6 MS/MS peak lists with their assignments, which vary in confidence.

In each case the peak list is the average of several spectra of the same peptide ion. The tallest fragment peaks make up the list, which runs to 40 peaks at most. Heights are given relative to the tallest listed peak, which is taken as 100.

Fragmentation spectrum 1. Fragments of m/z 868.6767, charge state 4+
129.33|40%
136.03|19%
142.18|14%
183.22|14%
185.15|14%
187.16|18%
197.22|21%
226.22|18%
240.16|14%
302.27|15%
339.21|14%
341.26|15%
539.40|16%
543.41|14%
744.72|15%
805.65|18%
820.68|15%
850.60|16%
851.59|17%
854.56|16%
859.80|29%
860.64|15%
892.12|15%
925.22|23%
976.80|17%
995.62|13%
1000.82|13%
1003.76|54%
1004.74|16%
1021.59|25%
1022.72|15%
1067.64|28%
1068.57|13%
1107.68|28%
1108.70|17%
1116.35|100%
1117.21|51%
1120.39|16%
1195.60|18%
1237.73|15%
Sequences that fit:
#1 ITEQAGVVLTLDPKPIQGDWN(+0.98)GAGC(+57.02)HTNYSTK, medium, 75%
#2 ITEQAGVVLTLDPKPIQ(+0.98)GDWNGAGC(+57.02)HTNYSTK, very low, 10%
Fragment assignments, taking the likeliest candidate:
m/z 129.33: y1-H2O
m/z 136.03: imm. Y
m/z 187.16: a2
m/z 197.22: b2-H2O
m/z 543.41: b5
m/z 850.60: y7
m/z 854.56: y23+++
m/z 1003.76: y18++
m/z 1067.64: y9
m/z 1068.57: y9 13C
m/z 1107.68: b11-H2O or y20-H2O++
m/z 1116.35: y20++
m/z 1195.60: y11

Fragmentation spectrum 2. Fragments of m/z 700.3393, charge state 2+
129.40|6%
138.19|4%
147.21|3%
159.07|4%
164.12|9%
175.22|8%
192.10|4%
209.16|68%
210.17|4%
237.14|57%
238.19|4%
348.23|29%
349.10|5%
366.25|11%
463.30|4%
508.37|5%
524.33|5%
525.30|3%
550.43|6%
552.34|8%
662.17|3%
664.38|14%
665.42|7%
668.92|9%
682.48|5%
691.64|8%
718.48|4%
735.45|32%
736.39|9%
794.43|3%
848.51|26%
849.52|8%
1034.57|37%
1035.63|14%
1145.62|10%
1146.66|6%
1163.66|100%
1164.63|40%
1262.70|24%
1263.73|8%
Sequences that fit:
#1 HVEWLANSGSGSR, high, 99%
Bond coverage: 9 of 12
Stretches of unproven order: G9-S12
Fragment assignments:
m/z 159.07: imm. W
m/z 175.22: y1
m/z 209.16: a2
m/z 237.14: b2
m/z 348.23: b3-H2O
m/z 366.25: b3
m/z 463.30: y5
m/z 524.33: a4
m/z 550.43: y6
m/z 552.34: b4
m/z 664.38: y7
m/z 665.42: b5
m/z 691.64: parent-H2O++
m/z 735.45: y8
m/z 848.51: y9
m/z 849.52: y9 13C
m/z 1034.57: y10
m/z 1035.63: y10 13C
m/z 1145.62: y11-H2O
m/z 1163.66: y11
m/z 1164.63: y11 13C
m/z 1262.70: y12
m/z 1263.73: y12 13C

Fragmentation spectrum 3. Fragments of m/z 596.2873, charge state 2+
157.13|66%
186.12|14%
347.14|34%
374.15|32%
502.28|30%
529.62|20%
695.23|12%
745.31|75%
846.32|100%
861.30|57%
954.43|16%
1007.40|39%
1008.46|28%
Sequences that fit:
#1 IAM(+15.99)DGGEQNLK, fairly high, 90%
Bond coverage: 4 of 10
Stretches of unproven order: I1-A2, M3-D4, G5-E7, N9-K11
Fragment assignments:
m/z 157.13: a2
m/z 374.15: y3
m/z 502.28: y4
m/z 745.31: y7
m/z 1007.40: y9
m/z 1008.46: y9 13C

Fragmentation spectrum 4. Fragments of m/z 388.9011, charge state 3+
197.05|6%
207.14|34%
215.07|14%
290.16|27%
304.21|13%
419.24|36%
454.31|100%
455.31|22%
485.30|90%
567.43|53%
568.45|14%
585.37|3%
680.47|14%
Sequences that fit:
#1 IHAYIIGHLK, fairly high, 90%
Bond coverage: 3 of 9
Stretches of unproven order: I1-Y4, G7-K10
Fragment assignments:
m/z 304.21: b3-H2O
m/z 454.31: y4
m/z 455.31: y4 13C
m/z 485.30: b4
m/z 567.43: y5
m/z 568.45: y5 13C
m/z 680.47: y6

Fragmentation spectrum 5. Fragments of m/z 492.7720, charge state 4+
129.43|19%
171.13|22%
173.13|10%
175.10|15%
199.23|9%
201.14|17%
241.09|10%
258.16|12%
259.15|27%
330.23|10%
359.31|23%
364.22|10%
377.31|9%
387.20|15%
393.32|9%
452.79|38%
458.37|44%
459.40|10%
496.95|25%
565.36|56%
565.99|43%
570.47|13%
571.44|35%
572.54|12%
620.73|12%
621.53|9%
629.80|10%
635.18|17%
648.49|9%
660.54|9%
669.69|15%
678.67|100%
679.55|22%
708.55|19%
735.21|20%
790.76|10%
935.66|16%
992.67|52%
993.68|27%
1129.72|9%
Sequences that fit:
#1 IGAEELPEHGGGLHIVALR, high, 99%
Bond coverage: 12 of 18
Stretches of unproven order: I1-G2, A3-E5, G11-L13, A17-L18
Fragment assignments:
m/z 171.13: b2
m/z 175.10: y1
m/z 359.31: y3
m/z 377.31: y11+++
m/z 452.79: y13+++
m/z 458.37: y4
m/z 459.40: y4 13C
m/z 496.95: y10++
m/z 565.36: y11++
m/z 571.44: y5
m/z 572.54: y5 13C
m/z 629.80: y12++
m/z 678.67: y13++
m/z 708.55: y6
m/z 735.21: y14++
m/z 935.66: y9
m/z 992.67: y10
m/z 993.68: y10 13C
m/z 1129.72: y11

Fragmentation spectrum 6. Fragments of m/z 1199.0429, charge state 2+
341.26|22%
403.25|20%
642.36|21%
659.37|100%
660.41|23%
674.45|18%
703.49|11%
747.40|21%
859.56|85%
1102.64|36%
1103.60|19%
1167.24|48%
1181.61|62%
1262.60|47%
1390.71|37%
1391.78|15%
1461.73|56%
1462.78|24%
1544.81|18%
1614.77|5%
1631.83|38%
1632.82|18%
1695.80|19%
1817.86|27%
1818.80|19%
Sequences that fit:
#1 FPTGIWSM(+15.99)AQC(+57.02)AGDISPVQC(+57.02)R, fairly high, 90%
Bond coverage: 8 of 20
Stretches of unproven order: F1-G4, I5-W6, S7-M8, A12-D14, I15-S16, P17-R21
Fragment assignments:
m/z 403.25: b4
m/z 642.36: y5-NH3
m/z 659.37: y5
m/z 660.41: y5 13C
m/z 674.45: a6
m/z 859.56: y7
m/z 1102.64: y10
m/z 1103.60: y10 13C
m/z 1262.60: y11
m/z 1390.71: y12
m/z 1391.78: y12 13C
m/z 1461.73: y13
m/z 1462.78: y13 13C
m/z 1695.80: y15
m/z 1817.86: b17-H2O

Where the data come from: Species: Zea mays. Method used for fragmentation: HCD. Low-resolution MS/MS; allow 0.5 m/z on fragment masses.